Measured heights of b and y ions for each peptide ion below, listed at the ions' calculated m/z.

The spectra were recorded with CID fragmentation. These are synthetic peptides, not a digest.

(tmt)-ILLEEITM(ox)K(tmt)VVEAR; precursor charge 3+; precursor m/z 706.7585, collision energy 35
246.156 = 333 "y2"
823.004 = 166 "b10 2+"
827.508 = 166 "b5"
872.538 = 166 "b11 2+"
888.511 = 166 "y13 2+"
937.060 = 999 "b12 2+"
940.592 = 166 "b6"

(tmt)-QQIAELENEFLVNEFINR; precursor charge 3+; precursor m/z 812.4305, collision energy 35
289.162 = 169 "y2"
358.229 = 17 "b1"
402.246 = 220 "y3"
486.287 = 85 "b2"
549.314 = 373 "y4"
576.314 = 51 "y9 2+"
599.371 = 136 "b3"
640.835 = 34 "y10 2+"
670.409 = 169 "b4"
678.357 = 203 "y5"
697.857 = 51 "y11 2+"
762.378 = 152 "y12 2+"
792.400 = 999 "y6"
799.451 = 305 "b5"
883.441 = 17 "y14 2+"
891.468 = 576 "y7"
912.535 = 254 "b6"
918.960 = 17 "y15 2+"
975.502 = 34 "y16 2+"
1004.552 = 322 "y8"
1039.531 = 17 "y17 2+"
1041.578 = 356 "b7"
1151.621 = 152 "y9"
1155.621 = 68 "b8"
1280.663 = 34 "y10"
1284.663 = 136 "b9"
1394.706 = 34 "y11"
1431.732 = 68 "b10"
1544.816 = 51 "b11"
1643.884 = 102 "b12"

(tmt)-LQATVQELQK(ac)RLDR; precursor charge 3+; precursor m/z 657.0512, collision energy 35
343.254 = 40 "b1"
365.222 = 10 "y5 2+"
403.230 = 20 "y3"
471.313 = 40 "b2"
485.793 = 210 "y7 2+"
542.350 = 70 "b3"
643.398 = 170 "b4"
705.911 = 30 "b10 2+"
714.402 = 30 "y11 2+"
742.466 = 90 "b5"
749.920 = 40 "y12 2+"
783.962 = 40 "b11 2+"
813.950 = 110 "y13 2+"
840.504 = 80 "b12 2+"
870.525 = 110 "b6"
898.017 = 999 "b13 2+"
999.567 = 70 "b7"